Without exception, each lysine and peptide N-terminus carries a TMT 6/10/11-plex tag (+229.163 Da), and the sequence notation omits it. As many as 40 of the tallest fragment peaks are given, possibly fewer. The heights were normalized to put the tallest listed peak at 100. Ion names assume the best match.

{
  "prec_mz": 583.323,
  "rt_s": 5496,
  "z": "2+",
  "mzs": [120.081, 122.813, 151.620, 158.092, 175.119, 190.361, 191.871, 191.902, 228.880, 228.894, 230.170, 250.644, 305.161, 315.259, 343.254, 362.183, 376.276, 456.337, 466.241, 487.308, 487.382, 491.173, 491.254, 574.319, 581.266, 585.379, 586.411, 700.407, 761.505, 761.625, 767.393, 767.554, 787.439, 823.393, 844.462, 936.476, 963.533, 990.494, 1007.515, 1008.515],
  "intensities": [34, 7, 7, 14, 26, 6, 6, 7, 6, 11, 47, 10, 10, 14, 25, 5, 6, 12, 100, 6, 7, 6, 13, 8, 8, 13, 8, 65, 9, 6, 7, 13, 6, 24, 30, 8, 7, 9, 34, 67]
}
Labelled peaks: {"175.119": "y1", "466.241": "y4", "581.266": "y5", "823.393": "y7", "343.254": "b1", "456.337": "b2", "585.379": "b3", "700.407": "b4", "787.439": "b5", "844.462": "b6", "158.092": "y1-17", "305.161": "y2-17", "362.183": "y3-17", "315.259": "a1", "574.319": "p-18^2", "120.081": "immonium F", "230.170": "tag ion"}
Assignment: ILEDSGFR
Posterior probability: 0.99
Modified residues: only the fixed ones | Backbone bonds with an ion: 7 of 7 | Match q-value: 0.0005 | Protein: CBS domain-containing protein (BWR10_12160, A0A0E3CM08) | Order not shown by the fragments: none

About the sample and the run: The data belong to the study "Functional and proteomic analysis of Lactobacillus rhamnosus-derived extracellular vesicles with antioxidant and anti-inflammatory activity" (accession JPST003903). This one is from Lacticaseibacillus rhamnosus. Recorded for this sample: strain: BS-Pro-8 (KCTC 15876BP); material: bacterial vesicles (extracellular vesicles and cell-derived vesicles, pooled); method: TMT 6-plex, nano-LC C18, Orbitrap Exploris 480; tmt channels: extracellular vesicles and cell-derived vesicles. The protease here was trypsin. Spectra were acquired by HCD fragmentation.